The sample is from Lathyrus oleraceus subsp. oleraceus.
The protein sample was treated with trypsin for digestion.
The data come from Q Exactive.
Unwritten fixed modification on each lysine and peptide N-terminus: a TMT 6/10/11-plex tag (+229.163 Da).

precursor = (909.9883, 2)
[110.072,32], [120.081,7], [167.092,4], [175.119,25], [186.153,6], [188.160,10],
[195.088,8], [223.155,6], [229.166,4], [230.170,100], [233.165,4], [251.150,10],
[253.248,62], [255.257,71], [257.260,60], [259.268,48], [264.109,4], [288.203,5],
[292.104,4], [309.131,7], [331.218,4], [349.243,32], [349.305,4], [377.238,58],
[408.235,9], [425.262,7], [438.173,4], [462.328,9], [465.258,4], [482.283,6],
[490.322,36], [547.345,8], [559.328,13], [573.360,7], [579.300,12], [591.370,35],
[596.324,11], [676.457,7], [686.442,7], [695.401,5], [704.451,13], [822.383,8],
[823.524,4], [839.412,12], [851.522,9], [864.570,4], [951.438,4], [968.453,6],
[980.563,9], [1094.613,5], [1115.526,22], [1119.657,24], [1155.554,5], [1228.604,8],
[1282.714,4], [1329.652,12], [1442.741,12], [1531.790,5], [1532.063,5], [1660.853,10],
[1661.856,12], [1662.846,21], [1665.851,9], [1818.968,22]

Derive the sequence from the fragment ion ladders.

Precursor m/z 909.9883, charge 2+, neutral mass 1817.962 Da.

Stepping through the y ions from the C-terminus, beginning from water plus a proton (19.018):
y1 175.119: +156.101 = R
y2 288.203: +113.084 = L/I
y3 425.262: +137.059 = H
y4 482.283: +57.021 = G
y5 596.324: +114.041 = N
y7 839.412: +243.088 = a gap that could be D + Q, or E + N, or G + W
y8 968.453: +129.041 = E
y9 1115.526: +147.073 = F
y10 1228.604: +113.078 = L/I
y11 1329.652: +101.048 = T
y12 1442.741: +113.089 = L/I
Between the last y ion and the whole peptide (MH+): 376.23 = F with the terminal +229.16

b series | from N-terminus | start H+ (1.007):
b1 377.238: +376.231 = F with the terminal +229.16
b2 490.322: +113.084 = L/I
b3 591.370: +101.048 = T
b4 704.451: +113.081 = L/I
b5 851.522: +147.071 = F
b6 980.563: +129.041 = E
b7 1094.613: +114.050 = N

The complement of y 596.324 lies 129.04 from b 1094.613: E

Result: FLTLFENENGHIR, 1817.963 Da (calculated). These steps cannot tell L from I.

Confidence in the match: 99%
Annotation:
110.072  H immonium
120.081  F immonium
167.092  internal-GH-CO
175.119  y1
195.088  internal-GH
223.155  internal-HI-CO
230.170  whole tag
251.150  internal-HI
288.203  y2
309.131  internal-NGH
349.243  a1
377.238  b1
408.235  y3-NH3
425.262  y3
438.173  internal-ENGH
462.328  a2
465.258  y4-NH3
482.283  y4
490.322  b2
573.360  b3-H2O
579.300  y5-NH3
591.370  b3
596.324  y5
676.457  a4
686.442  b4-H2O
704.451  b4
822.383  y7-NH3
823.524  a5
839.412  y7
851.522  b5
968.453  y8
980.563  b6
1094.613  b7
1115.526  y9
1228.604  y10
1329.652  y11
1442.741  y12
1818.968  prec